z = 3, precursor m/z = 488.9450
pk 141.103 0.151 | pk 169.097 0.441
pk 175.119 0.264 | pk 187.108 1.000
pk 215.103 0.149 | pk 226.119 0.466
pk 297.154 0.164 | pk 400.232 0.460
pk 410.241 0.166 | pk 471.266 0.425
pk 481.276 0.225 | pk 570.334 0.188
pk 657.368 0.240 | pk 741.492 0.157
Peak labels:
175.119,y1 +R
400.232,y3 +PQ
471.266,y4 +A
570.334,y5 +V
657.368,y6 +S
215.103,b2 +DV
187.108,a2
141.103,PA-CO internal
169.097,PA internal
226.119,PQ internal
297.154,APQ internal
410.241,PAGAL internal
481.276,PAGALA internal
Candidate peptides:
  DVPAGALALSVAPQR (prob. 0.90)
Formula: C64H109N19O20
Precursor error: +2.4 ppm
Backbone bonds with an ion: 6 of 14
Source protein: Bifunctional protein GlmU (glmU, A0A4Y3QIE7)
Measured neutral mass: 1463.813 Da
Order not shown by the fragments: D1-V2, P3-L9, P13-Q14

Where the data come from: The sample was prepared from Microbacterium sp. LEw-1055. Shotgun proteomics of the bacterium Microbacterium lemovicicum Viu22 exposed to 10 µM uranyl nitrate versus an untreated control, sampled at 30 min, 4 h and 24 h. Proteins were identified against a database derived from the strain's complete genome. The sample: strain: Viu22. Digestion of the proteins employed trypsin. Tandem mass spectra were obtained on Q Exactive HF.